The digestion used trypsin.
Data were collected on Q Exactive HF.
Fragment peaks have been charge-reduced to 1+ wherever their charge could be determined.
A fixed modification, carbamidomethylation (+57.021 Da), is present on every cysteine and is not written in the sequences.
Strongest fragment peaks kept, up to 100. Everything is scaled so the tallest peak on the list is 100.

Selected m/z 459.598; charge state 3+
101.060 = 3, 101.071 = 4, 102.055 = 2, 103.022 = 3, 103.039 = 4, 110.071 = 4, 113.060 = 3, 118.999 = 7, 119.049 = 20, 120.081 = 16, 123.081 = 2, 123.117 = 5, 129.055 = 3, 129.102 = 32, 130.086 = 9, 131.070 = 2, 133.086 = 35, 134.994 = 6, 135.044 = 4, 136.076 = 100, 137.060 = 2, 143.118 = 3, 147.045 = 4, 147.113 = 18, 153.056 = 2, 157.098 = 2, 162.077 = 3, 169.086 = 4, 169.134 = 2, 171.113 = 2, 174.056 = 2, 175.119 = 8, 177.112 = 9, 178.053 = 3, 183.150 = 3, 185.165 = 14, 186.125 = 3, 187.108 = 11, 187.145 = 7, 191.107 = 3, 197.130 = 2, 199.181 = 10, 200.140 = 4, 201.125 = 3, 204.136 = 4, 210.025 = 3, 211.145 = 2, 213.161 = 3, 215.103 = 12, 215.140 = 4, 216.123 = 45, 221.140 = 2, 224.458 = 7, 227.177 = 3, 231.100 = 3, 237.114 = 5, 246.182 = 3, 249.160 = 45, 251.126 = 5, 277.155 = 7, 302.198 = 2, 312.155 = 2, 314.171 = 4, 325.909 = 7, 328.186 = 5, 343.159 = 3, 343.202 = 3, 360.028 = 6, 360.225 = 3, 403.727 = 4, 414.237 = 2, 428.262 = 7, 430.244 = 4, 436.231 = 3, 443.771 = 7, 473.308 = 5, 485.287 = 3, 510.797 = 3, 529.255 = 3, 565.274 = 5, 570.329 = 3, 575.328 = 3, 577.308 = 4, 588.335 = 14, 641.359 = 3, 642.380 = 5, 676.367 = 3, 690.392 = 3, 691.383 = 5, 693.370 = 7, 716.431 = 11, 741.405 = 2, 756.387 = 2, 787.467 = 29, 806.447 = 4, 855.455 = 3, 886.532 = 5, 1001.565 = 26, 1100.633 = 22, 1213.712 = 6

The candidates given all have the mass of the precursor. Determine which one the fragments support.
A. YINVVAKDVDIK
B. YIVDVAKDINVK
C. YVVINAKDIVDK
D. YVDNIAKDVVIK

Choice B, YIVDVAKDINVK.

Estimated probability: 99%
Identified fragments: 129.102 is y1-H2O | 130.086 is y1-NH3 | 136.076 is imm. Y | 143.118 is int. VA-CO | 147.113 is y1 | 171.113 is int. VA | 185.165 is int. IV-CO | 187.108 is int. VD-CO | 200.140 is int. AK | 213.161 is int. IV | 215.103 is int. VD | 246.182 is y2 | 249.160 is a2 | 277.155 is b2 | 314.171 is int. VDV | 328.186 is int. IVD | 343.159 is int. DIN | 343.202 is y3-NH3 | 360.225 is y3 | 414.237 is int. DVAK | 443.771 is y8++ | 473.308 is y4 | 570.329 is y5-H2O | 588.335 is y5 | 716.431 is y6 | 787.467 is y7 | 886.532 is y8 | 1001.565 is y9 | 1100.633 is y10 | 1213.712 is y11